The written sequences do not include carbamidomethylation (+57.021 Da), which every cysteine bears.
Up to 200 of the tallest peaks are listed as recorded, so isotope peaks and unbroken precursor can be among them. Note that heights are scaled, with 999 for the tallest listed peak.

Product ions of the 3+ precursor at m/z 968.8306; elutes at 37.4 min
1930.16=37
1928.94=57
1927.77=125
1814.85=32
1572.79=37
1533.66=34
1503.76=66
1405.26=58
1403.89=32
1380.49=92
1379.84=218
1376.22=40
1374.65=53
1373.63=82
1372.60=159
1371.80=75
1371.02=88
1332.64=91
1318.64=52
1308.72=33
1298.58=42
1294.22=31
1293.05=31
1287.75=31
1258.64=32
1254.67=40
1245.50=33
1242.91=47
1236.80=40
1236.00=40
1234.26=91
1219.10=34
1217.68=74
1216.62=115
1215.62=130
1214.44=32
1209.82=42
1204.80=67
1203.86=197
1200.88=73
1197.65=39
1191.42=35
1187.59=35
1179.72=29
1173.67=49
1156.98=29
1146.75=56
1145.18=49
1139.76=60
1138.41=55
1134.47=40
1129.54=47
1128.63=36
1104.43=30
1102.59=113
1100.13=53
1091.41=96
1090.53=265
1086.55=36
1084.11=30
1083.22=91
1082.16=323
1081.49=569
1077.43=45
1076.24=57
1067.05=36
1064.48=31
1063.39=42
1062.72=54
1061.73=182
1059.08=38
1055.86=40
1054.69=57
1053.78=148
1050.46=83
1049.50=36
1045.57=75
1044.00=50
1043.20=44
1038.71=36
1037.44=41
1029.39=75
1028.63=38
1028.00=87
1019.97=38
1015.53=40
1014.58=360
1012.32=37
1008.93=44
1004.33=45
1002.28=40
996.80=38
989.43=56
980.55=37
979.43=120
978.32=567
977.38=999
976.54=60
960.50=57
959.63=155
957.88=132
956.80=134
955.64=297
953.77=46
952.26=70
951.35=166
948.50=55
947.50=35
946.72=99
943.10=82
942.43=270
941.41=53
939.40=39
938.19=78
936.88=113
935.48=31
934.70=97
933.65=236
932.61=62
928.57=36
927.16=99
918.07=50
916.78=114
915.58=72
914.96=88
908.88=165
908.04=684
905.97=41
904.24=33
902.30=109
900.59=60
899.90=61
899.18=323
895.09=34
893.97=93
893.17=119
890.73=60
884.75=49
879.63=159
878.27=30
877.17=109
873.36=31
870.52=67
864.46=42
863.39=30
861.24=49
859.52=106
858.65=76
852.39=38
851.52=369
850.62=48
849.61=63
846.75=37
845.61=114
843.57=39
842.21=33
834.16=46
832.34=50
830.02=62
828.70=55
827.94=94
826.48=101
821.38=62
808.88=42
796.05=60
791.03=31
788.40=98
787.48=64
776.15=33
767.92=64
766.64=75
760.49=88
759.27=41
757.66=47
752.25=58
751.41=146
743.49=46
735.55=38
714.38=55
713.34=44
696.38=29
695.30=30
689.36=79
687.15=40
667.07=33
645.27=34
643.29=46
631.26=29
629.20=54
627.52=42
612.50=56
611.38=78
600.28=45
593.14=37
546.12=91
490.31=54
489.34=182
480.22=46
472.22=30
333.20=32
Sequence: VLVSEDGSTTLIDNQELLPEGTIFDAK, 90%
PTMs: none
Theoretical neutral mass: 2903.4652 Da
Explained intensity: 32%
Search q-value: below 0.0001
Order not fixed by the main ion series: V1-D6, G7-T10, N14-Q15, P19-E20, G21-I23, D25-A26
Ions assigned: y3 (333.20); y4 (480.22); y9++ (489.34); y10++ (546.12); b6 (643.29); y7 (751.41); y7 13C (752.25); y14++ (788.40); y15++ (845.61); b16++ (851.52); y16-H2O++ (893.17); b17-H2O++ (899.18); y16++ (902.30); b17++ (908.04); b18-H2O++ (955.64); y9 (977.38); y9 13C (978.32); b10 (989.43); y10 (1090.53); y10 13C (1091.41); b11 (1102.59); b12 (1215.62); b12 13C (1216.62); y12 (1332.64); b26++ (1379.84); b15 (1572.79); b17 (1814.85)

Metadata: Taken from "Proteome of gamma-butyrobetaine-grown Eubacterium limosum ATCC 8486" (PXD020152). Derived from Eubacterium limosum. Experimental condition: strain: ATCC 8486; genome: CP019962.1; material: cells; treatment: gamma-butyrobetaine as growth substrate; dose: 50 mM; medium: defined anaerobic low salt medium. Cleaved with trypsin. Run on Orbitrap Fusion. MS2 resolution: low (0.5 m/z tolerance).